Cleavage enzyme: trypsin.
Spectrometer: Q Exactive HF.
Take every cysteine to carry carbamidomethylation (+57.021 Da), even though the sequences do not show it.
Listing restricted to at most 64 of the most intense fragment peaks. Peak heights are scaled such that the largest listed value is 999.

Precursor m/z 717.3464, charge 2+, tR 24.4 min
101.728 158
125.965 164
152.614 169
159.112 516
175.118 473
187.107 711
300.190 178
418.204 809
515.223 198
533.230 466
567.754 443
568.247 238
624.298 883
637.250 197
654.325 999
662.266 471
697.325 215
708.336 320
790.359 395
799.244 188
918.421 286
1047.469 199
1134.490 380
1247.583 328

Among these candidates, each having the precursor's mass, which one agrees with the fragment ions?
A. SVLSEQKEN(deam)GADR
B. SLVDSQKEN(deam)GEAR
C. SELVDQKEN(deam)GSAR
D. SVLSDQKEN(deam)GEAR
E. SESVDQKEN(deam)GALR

A, SVLSEQKEN(deam)GADR.

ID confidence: 0.99
Peak annotations: 159.112 -> a2 | 175.118 -> y1 | 187.107 -> b2 | 300.190 -> b3 | 418.204 -> y4 | 515.223 -> y5-18 | 533.230 -> y5 | 567.754 -> y10^2 | 624.298 -> y11^2 | 662.266 -> y6 | 708.336 -> prec-18^2 | 790.359 -> y7 | 918.421 -> y8 | 1047.469 -> y9 | 1134.490 -> y10 | 1247.583 -> y11